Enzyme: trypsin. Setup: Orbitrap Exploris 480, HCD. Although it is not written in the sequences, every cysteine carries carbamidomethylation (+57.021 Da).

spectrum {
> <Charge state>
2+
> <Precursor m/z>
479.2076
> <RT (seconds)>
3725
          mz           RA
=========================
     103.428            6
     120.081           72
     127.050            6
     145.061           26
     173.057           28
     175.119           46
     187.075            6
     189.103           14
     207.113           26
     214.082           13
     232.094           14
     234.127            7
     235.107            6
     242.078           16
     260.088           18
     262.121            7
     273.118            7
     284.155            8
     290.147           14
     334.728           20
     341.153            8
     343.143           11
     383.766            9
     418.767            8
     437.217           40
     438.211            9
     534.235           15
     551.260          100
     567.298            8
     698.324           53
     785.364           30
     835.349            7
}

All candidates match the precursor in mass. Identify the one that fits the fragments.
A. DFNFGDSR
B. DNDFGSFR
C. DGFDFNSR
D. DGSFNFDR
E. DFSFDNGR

Choice D (DGSFNFDR).

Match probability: 99%
Peak identities: 120.081 (immonium F) | 145.061 (a2) | 173.057 (b2) | 175.119 (y1) | 207.113 (int(SF-CO)) | 232.094 (a3) | 234.127 (int(FN-CO)) | 235.107 (int(SF)) | 242.078 (b3-H2O) | 260.088 (b3) | 262.121 (int(FN)) | 273.118 (y2-NH3) | 290.147 (y2) | 341.153 (y5-NH3²⁺) | 437.217 (y3) | 534.235 (y4-NH3) | 551.260 (y4) | 698.324 (y5) | 785.364 (y6)